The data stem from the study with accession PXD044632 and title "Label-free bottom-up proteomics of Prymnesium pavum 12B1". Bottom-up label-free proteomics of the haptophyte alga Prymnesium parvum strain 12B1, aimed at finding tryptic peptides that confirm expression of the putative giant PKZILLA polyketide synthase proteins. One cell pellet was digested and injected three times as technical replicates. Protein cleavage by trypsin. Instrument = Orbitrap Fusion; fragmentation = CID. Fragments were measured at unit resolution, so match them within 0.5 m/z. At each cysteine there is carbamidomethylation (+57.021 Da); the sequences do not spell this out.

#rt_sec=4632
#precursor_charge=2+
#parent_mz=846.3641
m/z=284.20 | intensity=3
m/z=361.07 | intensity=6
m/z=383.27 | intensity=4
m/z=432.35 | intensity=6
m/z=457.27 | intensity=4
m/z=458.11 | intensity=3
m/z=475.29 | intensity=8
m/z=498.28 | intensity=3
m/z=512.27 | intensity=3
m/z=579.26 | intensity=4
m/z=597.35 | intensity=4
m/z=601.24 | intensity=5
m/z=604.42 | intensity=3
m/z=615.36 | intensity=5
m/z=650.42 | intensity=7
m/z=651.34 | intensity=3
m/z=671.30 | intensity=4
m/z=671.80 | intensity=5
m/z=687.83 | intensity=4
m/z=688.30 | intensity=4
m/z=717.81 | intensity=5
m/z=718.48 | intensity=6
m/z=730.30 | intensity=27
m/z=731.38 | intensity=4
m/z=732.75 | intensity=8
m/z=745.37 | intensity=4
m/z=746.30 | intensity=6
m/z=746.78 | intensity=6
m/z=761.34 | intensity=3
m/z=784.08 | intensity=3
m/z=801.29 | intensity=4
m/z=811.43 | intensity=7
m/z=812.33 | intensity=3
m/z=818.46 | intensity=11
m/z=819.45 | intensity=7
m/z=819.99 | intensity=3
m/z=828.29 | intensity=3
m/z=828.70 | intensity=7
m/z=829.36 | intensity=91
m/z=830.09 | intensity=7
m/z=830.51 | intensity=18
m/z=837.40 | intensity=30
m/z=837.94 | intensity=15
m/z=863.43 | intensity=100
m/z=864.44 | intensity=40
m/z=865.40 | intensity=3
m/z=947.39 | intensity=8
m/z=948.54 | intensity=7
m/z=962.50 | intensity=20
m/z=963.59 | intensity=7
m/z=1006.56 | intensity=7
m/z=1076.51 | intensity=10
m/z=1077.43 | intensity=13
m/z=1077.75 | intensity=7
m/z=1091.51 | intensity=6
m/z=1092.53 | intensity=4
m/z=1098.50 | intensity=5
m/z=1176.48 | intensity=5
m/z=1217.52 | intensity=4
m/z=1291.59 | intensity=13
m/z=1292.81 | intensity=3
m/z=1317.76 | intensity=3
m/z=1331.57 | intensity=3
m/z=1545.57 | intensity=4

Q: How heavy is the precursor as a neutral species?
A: 1690.714 Da, from (m/z − 1.00728) × 2.

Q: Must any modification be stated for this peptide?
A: No, none.

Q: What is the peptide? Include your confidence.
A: SDDPDAEVPQYNWR - very strong, 99%

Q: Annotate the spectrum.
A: y3-H2O at 457.27, y3 at 475.29, b5-H2O at 512.27, b6 at 601.24, y11++ at 687.83, b7 at 730.30, b7 13C at 731.38, y12++ at 745.37, b8-H2O at 811.43, b8-H2O 13C at 812.33, b8 at 829.36, precursor-H2O++ at 837.40, y6 at 863.43, y6 13C at 864.44, y7 at 962.50, y7 13C at 963.59, y8 at 1091.51, y8 13C at 1092.53, b11 at 1217.52, b12 at 1331.57

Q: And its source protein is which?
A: Ribosome biogenesis protein NOP53 (AB1Y20_006066, A0AB34J1I6), residues 63 to 76.